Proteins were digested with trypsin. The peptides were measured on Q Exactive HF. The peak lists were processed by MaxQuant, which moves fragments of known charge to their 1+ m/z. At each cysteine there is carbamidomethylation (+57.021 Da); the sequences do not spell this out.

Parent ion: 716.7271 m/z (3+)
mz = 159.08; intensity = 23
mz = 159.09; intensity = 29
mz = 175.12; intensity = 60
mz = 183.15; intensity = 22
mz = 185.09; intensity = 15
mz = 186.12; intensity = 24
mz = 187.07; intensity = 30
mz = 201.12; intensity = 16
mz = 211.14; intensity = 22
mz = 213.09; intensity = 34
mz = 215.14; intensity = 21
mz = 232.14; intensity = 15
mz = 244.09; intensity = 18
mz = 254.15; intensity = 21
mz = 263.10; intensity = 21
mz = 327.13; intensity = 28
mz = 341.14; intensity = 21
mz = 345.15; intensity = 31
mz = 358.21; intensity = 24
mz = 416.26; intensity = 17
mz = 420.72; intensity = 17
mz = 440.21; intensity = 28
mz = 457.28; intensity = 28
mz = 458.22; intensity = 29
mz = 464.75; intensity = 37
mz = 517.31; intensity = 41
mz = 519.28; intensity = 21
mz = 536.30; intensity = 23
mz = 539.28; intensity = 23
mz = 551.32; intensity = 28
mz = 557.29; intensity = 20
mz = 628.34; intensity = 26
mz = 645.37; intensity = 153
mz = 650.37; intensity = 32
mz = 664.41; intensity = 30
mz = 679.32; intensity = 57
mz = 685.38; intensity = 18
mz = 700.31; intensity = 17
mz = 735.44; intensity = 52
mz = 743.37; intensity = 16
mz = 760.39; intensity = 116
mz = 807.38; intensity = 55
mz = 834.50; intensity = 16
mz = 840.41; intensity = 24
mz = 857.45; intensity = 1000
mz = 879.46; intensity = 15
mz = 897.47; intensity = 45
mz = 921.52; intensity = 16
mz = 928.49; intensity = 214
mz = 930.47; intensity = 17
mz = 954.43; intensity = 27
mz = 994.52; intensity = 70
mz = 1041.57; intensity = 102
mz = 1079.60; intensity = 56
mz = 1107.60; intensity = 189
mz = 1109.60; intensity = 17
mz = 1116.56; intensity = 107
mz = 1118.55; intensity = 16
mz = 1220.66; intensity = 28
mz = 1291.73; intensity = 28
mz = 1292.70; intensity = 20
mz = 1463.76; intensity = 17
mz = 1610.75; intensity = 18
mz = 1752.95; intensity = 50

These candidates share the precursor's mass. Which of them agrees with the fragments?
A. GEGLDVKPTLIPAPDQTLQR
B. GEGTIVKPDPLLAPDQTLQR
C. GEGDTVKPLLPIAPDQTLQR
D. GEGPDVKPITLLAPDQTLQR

B: GEGTIVKPDPLLAPDQTLQR. Matched b and y ions: 12 for A, 17 for B, 14 for C and 15 for D.

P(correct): 99%
Labelled peaks:
- 175.12: y1
- 416.26: y3
- 517.31: y4
- 645.37: y5
- 760.39: y6
- 857.45: y7
- 928.49: y8
- 464.75: y8++
- 1041.57: y9
- 187.07: b2
- 244.09: b3
- 458.22: b5
- 557.29: b6
- 897.47: b9
- 994.52: b10
- 1107.60: b11
- 1291.73: b13
- 628.34: y5-NH3
- 743.37: y6-NH3
- 840.41: y7-NH3
- 420.72: y7-NH3++
- 327.13: b4-H2O
- 440.21: b5-H2O
- 539.28: b6-H2O
- 879.46: b9-H2O
- 159.08: a2
- 183.15: int(PL-CO)
- 185.09: int(PD-CO)
- 211.14: int(PL)
- 213.09: int(PD)
- 215.14: int(TI)
- 341.14: int(PDQ)
- 536.30: int(PDPLL)